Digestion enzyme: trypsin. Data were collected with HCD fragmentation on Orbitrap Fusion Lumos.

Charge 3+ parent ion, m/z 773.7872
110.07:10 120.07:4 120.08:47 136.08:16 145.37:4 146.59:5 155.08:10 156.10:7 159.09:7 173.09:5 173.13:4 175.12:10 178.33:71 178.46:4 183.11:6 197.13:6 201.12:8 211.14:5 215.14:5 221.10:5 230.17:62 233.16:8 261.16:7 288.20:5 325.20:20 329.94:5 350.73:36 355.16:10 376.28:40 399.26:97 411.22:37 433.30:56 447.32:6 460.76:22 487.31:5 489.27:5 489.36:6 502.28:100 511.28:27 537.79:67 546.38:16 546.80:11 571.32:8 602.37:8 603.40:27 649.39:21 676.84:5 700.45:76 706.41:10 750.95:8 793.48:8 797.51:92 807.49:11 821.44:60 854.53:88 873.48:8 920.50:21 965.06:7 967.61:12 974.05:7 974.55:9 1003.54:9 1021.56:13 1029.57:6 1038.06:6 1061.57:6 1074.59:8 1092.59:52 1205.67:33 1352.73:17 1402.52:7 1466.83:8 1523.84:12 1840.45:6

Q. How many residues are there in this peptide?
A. Number of residues: 19.

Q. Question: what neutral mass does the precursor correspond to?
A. Neutral mass = 3 × (m/z − 1.00728) = 2318.340 Da.

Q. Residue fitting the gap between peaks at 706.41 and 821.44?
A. A residue mass of 115.03, that of aspartate (D), matches the observed gap of 115.03.

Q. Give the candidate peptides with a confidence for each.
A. (+229.16)-PPPQGDVTALFLGPPGLGK(+229.16)
Assignment confidence: confident

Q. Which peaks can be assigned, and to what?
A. y6^2 = 399.26, y6 = 797.51, y7 = 854.53, y5 = 700.45, whole tag = 230.17, b6 = 821.44, y2 = 433.30, b9 = 1092.59, F immonium = 120.08, y1 = 376.28, y5^2 = 350.73, b10 = 1205.67, y4 = 603.40, b7 = 920.50, b4 = 649.39, y3 = 546.38, b8 = 1021.56, y8 = 967.61, b5 = 706.41, internal GP = 155.08, b8-H2O = 1003.54, internal VT = 201.12, internal LF-CO = 233.16, internal LF = 261.16, internal VT-H2O = 183.11, internal TA = 173.09, internal VT-CO = 173.13